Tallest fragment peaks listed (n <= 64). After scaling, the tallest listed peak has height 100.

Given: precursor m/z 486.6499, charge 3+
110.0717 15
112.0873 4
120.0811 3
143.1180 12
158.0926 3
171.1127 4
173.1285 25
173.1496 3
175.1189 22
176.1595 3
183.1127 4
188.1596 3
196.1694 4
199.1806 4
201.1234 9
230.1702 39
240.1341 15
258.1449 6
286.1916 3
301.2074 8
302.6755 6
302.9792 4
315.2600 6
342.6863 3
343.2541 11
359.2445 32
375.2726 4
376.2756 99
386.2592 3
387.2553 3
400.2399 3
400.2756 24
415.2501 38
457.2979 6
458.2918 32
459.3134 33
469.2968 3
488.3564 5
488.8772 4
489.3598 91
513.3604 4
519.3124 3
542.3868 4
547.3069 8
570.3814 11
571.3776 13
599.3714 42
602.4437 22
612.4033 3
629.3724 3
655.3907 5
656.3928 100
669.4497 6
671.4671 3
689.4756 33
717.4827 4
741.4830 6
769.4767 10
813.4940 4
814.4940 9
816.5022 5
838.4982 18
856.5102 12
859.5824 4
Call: [TMT6plex]-ANAIGISLIK[TMT6plex] (0.99)
Theoretical neutral mass: 1456.9383 Da; Precursor mass error: -7.1 ppm; Share of listed intensity explained: 70%; Bonds covered: 8 of 9; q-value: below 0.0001; From protein: Glycerol-3-phosphate dehydrogenase [NAD(+)] (GPD1, A0A3Q2HV72); Location: 111-120
Peak labels:
* 376.28 = y1 +K[TMT6plex]
* 489.36 = y2 +I
* 602.44 = y3 +L
* 689.48 = y4 +S
* 859.58 = y6 +GI
* 301.21 = b1 +[TMT6plex]-A
* 415.25 = b2 +N
* 599.37 = b4 +AI
* 656.39 = b5 +G
* 769.48 = b6 +I
* 856.51 = b7 +S
* 671.47 = y4-H2O
* 838.50 = b7-H2O
* 387.26 = a2
* 458.29 = a3
* 571.38 = a4
* 741.48 = a6
* 143.12 = int. IG-CO
* 171.11 = int. IG
* 173.13 = int. IS-CO
* 183.11 = int. IS-H2O
* 201.12 = int. IS
* 240.13 = int. GIS-H2O
* 258.14 = int. GIS
* 230.17 = whole tag

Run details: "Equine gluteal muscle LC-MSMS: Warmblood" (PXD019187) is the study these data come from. Taxonomy: Equus caballus. The sample: strain: Warmblood; material: gluteus medius muscle; mixed groups: myofibrillar myopathy and control horses in one TMT10 set; extract: RIPA buffer protein extract, tryptic peptides. Protein digestion was performed with trypsin. Analysis was carried out on Q Exactive HF.